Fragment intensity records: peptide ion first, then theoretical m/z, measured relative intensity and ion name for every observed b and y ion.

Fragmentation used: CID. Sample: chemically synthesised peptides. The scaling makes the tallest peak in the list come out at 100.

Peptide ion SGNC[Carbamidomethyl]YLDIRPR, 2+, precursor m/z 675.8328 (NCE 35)
1176.55[1%] b10
1079.49[6%] b9
932.53[1%] y7
923.39[2%] b8
810.31[30%] b7
769.47[2%] y6
695.28[3%] b6
656.38[6%] y5
632.32[6%] y10(2+)
603.81[3%] y9(2+)
588.78[1%] b10(2+)
582.20[5%] b5
546.78[3%] y8(2+)
541.36[100%] y4
466.77[1%] y7(2+)
428.27[4%] y3
419.13[3%] b4
385.24[11%] y6(2+)
272.17[7%] y2

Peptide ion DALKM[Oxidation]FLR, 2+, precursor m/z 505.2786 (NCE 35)
835.44[8%] b7
823.49[8%] y6
710.40[38%] y5
582.31[50%] y4
447.77[100%] y7(2+)
435.27[17%] y3
412.25[50%] y6(2+)
355.70[29%] y5(2+)
300.16[8%] b3
187.07[8%] b2
175.12[8%] y1

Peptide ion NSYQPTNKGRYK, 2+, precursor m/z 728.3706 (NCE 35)
1309.63[4%] b11
1254.66[2%] y10
1146.57[1%] b10
1091.60[9%] y9
990.46[1%] b9
963.54[100%] y8
933.44[2%] b8
866.48[5%] y7
765.44[4%] y6
691.30[5%] b6
671.35[16%] y11(2+)
655.32[27%] b11(2+)
651.39[8%] y5
627.83[23%] y10(2+)
590.26[2%] b5
573.79[11%] b10(2+)
546.30[3%] y9(2+)
523.30[19%] y4
495.74[2%] b9(2+)
493.20[5%] b4
482.27[10%] y8(2+)
466.28[3%] y3
365.15[22%] b3
310.18[3%] y2

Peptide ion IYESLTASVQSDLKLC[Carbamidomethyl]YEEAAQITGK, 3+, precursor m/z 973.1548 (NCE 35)
1648.88[2%] b15
1535.80[2%] b14
1407.70[7%] b13
1402.69[4%] y25(2+)
1386.18[3%] b25(2+)
1382.66[11%] y12
1357.67[25%] b24(2+)
1321.15[47%] y24(2+)
1307.14[3%] b23(2+)
1294.62[4%] b12
1269.58[17%] y11
1256.63[30%] y23(2+)
1250.60[12%] b22(2+)
1213.12[12%] y22(2+)
1186.57[13%] b21(2+)
1179.59[7%] b11
1156.58[100%] y21(2+)
1151.05[10%] b20(2+)
1115.53[6%] b19(2+)
1109.55[23%] y10
1106.05[45%] y20(2+)
1092.56[5%] b10
1070.53[81%] y19(2+)
1051.01[9%] b18(2+)
1027.02[18%] y18(2+)
986.49[3%] b17(2+)
964.50[12%] b9
946.48[34%] y9
913.45[22%] y16(2+)
904.96[6%] b16(2+)
865.43[2%] b8
817.44[18%] y8
812.42[14%] y14(2+)
778.40[9%] b7
768.40[4%] b14(2+)
755.88[23%] y13(2+)
707.36[6%] b6
691.83[6%] y12(2+)
688.40[12%] y7
635.29[5%] y11(2+)
617.36[13%] y6
606.31[8%] b5
555.28[2%] y10(2+)
546.32[7%] y5
493.23[3%] b4
418.27[6%] y4
409.22[1%] y8(2+)
406.20[4%] b3
344.70[1%] y7(2+)
305.18[3%] y3

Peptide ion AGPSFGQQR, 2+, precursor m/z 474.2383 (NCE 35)
819.41[2%] y7
773.36[2%] b8
722.36[6%] y6
645.30[1%] b7
635.33[18%] y5
517.24[1%] b6
488.26[35%] y4
460.22[9%] b5
438.72[15%] y8(2+)
431.24[3%] y3
410.21[100%] y7(2+)
313.15[3%] b4
303.18[3%] y2
175.12[2%] y1

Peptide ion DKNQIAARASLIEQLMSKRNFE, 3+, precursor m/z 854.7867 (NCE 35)
1538.83[4%] b14
1410.77[15%] b13
1394.71[9%] y11
1281.63[37%] y10
1208.15[7%] b21(2+)
1168.64[24%] b11
1160.12[54%] y20(2+)
1152.58[35%] y9
1134.62[17%] b20(2+)
1103.09[26%] y19(2+)
1077.59[24%] b19(2+)
1055.56[9%] b10
1039.06[35%] y18(2+)
1024.52[41%] y8
999.54[11%] b18(2+)
982.52[89%] y17(2+)
968.53[11%] b9
947.00[26%] y16(2+)
935.50[9%] b17(2+)
911.44[100%] y7
897.49[11%] b8
891.98[11%] b16(2+)
833.44[15%] y14(2+)
826.46[59%] b15(2+)
797.92[20%] y13(2+)
780.40[80%] y6
769.92[41%] b14(2+)
754.40[11%] y12(2+)
741.39[22%] b7
705.89[15%] b13(2+)
697.86[13%] y11(2+)
693.37[26%] y5
670.35[7%] b6
641.37[24%] b12(2+)
599.31[7%] b5
584.83[20%] b11(2+)
576.80[17%] y9(2+)
565.27[30%] y4
528.28[7%] b10(2+)
512.77[7%] y8(2+)
486.23[7%] b4
484.77[4%] b9(2+)
456.22[7%] y7(2+)
409.17[2%] y3
390.70[7%] y6(2+)
371.20[4%] b7(2+)
358.17[9%] b3
347.19[2%] y5(2+)
295.13[2%] y2

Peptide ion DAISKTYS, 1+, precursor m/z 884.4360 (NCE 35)
779.39[100%] b7
769.41[30%] y7
698.37[8%] y6
616.33[78%] b6
585.29[30%] y5
515.28[24%] b5
498.26[11%] y4
387.19[22%] b4
300.16[7%] b3

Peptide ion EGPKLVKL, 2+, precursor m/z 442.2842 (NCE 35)
752.47[22%] b7
697.50[4%] y6
624.37[34%] b6
525.30[4%] b5
472.35[9%] y4
412.22[8%] b4
377.76[100%] y7(2+)
376.74[50%] b7(2+)
359.27[10%] y3
349.25[11%] y6(2+)
312.69[5%] b6(2+)
284.12[1%] b3
260.20[23%] y2
132.10[7%] y1

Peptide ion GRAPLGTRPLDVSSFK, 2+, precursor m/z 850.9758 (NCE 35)
1487.82[6%] y14
1416.78[6%] y13
1233.71[4%] b12
1134.64[32%] b11
1048.58[2%] y9
1019.61[4%] b10
906.53[2%] b9
892.48[17%] y8
822.47[15%] y15(2+)
809.47[21%] b8
795.42[6%] y7
777.92[30%] b15(2+)
744.41[11%] y14(2+)
708.90[6%] y13(2+)
704.39[13%] b14(2+)
682.34[4%] y6
660.87[6%] b13(2+)
617.36[6%] b12(2+)
603.83[2%] y11(2+)
567.82[100%] b11(2+)
567.31[34%] y5
552.33[2%] b6
510.31[2%] b10(2+)
468.25[4%] y4
405.24[2%] b8(2+)
294.18[2%] y2